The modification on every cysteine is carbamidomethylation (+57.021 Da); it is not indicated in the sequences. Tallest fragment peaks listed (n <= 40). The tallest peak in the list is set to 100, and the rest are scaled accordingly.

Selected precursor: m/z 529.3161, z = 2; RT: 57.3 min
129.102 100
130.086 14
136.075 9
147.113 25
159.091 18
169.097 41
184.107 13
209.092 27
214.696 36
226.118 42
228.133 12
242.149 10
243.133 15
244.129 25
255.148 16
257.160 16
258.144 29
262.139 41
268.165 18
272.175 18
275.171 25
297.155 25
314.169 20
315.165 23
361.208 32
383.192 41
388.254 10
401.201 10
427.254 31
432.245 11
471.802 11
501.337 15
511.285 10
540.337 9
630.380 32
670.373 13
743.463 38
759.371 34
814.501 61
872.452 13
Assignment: KDALEILQK, 0.65; DKALEILQK, 0.30
The order of two neighbouring residues is in doubt.
Neutral mass: 1056.618 Da
Marked peaks (first sequence): 129.102 (y1-H2O), 130.086 (y1-NH3), 147.113 (y1), 226.118 (b2-H2O), 244.129 (b2), 257.160 (y2-H2O), 258.144 (y2-NH3), 275.171 (y2), 297.155 (b3-H2O), 314.169 (int. ALE), 315.165 (b3), 388.254 (y3), 427.254 (int. ALEI), 501.337 (y4), 630.380 (y5), 670.373 (b6), 743.463 (y6), 814.501 (y7)

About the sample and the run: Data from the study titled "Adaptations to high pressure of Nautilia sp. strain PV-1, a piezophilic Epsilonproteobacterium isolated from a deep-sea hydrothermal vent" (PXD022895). Taxonomy: Nautilia sp. PV-1. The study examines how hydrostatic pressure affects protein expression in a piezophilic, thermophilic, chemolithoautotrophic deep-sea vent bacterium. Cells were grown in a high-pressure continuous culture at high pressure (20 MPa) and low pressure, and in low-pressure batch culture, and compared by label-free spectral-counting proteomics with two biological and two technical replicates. Conditions of this sample: strain: PV-1; material: cells; genome: NZ_CP026530. The enzyme used for digestion was trypsin. The instrument was Q Exactive HF.